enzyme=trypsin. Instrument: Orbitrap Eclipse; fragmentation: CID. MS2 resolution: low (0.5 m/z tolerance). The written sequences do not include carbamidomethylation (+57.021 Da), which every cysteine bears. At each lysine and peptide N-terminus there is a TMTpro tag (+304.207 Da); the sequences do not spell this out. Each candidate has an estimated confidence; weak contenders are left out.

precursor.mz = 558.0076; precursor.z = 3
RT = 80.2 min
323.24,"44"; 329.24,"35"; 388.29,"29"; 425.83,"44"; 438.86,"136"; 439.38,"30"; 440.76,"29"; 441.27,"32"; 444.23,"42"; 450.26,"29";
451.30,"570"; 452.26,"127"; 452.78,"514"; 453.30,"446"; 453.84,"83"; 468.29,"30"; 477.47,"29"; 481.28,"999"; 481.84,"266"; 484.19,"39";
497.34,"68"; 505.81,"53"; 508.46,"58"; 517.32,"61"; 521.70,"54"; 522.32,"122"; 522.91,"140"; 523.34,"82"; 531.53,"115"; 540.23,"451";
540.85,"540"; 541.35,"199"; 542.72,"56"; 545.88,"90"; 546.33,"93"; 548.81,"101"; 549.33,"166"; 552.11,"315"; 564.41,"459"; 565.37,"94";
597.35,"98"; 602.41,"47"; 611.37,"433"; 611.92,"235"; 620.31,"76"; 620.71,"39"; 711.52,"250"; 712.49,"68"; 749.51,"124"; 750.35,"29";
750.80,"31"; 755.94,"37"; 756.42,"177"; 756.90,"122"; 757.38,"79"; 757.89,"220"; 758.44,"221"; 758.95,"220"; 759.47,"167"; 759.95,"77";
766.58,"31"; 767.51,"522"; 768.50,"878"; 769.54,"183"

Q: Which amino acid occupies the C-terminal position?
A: Lysine, written K.

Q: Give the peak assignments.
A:
* 451.30 = y1
* 564.41 = y2
* 711.52 = y3
* 768.50 = y4
* 620.31 = b3
* 767.51 = b4
* 452.78 = b5++
* 481.28 = b6++
* 611.37 = b8++
* 545.88 = b7-H2O++
* 552.11 = precursor-H2O+++
* 452.26 = y1 isotope
* 565.37 = y2 isotope
* 712.49 = y3 isotope
* 769.54 = y4 isotope

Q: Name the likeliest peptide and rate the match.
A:
1) TITFHGFLK, firm